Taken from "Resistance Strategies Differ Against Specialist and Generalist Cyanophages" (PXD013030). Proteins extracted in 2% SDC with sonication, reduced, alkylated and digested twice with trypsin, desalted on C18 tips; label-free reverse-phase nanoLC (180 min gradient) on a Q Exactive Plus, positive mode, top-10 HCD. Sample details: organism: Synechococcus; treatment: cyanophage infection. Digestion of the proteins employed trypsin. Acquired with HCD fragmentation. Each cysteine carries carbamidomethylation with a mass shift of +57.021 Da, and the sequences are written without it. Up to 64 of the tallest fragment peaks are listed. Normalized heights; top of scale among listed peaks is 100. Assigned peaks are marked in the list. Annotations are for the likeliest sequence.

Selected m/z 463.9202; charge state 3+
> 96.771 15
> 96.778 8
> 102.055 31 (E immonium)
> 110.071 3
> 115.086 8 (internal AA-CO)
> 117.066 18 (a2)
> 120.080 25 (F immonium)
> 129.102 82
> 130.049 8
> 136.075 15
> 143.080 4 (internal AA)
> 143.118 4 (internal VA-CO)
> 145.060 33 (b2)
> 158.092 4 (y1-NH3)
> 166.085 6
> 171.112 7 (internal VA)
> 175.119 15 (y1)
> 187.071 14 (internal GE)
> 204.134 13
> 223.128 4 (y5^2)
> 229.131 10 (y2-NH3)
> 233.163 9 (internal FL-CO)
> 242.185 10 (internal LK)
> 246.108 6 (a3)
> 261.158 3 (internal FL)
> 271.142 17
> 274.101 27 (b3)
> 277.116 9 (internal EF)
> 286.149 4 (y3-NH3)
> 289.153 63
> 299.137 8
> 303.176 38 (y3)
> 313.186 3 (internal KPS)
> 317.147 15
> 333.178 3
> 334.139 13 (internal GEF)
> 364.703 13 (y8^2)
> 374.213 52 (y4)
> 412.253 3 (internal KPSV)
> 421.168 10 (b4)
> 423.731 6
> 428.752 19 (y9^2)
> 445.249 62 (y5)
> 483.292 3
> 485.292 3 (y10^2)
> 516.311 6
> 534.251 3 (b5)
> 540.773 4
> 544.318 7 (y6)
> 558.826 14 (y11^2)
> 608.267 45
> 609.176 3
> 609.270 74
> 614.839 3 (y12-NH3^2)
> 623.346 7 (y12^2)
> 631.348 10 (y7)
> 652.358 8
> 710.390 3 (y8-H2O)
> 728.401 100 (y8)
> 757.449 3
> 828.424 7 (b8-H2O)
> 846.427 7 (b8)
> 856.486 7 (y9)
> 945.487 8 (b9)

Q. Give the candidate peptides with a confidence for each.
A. SGEFLKPSVAAGAR
Est. probability: 99%

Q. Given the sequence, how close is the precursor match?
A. The calculated m/z is 463.9210, so the error is -1.8 ppm.